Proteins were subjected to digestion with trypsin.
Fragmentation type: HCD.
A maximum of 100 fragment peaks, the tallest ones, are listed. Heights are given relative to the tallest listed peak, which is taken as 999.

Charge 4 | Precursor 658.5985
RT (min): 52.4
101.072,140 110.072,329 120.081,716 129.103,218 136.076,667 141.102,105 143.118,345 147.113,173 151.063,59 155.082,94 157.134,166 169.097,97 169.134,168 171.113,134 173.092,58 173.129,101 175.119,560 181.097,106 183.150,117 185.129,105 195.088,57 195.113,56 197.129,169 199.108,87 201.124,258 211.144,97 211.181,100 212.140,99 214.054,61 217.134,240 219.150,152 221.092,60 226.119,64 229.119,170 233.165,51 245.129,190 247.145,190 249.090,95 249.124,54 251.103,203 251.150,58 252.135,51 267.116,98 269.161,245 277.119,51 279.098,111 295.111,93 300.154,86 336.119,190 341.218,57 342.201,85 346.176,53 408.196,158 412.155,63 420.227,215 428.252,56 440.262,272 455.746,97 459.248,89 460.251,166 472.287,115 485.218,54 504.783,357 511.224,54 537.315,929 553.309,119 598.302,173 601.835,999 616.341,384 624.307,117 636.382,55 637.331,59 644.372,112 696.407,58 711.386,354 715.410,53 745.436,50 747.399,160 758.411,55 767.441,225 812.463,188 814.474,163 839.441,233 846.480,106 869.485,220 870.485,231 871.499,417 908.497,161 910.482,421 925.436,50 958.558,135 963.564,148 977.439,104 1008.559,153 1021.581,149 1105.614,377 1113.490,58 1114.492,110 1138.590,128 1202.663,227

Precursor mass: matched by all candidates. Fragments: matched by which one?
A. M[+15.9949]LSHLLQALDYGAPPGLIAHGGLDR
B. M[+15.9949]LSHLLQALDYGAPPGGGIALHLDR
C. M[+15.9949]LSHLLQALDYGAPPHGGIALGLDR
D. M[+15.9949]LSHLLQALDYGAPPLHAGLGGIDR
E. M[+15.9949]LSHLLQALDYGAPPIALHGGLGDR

C

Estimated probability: 99%
Fragment ions: y12^2 601.835; Imm-Y 136.076; y1 175.119; b8 910.482; y9 871.499; y11 1105.614; y10^2 504.783; b6 711.386; Imm-H 110.072; b7 839.441; y12 1202.663; b7^2 420.227; int DYG 336.119; b5 598.302; b2-CH4SO 197.129; y4 460.251; y8 814.474; y15^2 747.399; y10 1008.559; Imm-Q 101.072; b10 1138.590; y11^2 553.309; y6 644.372; b8-CH4SO 846.480; b8^2 455.746; int ALD 300.154; int GAP 226.119; b4 485.218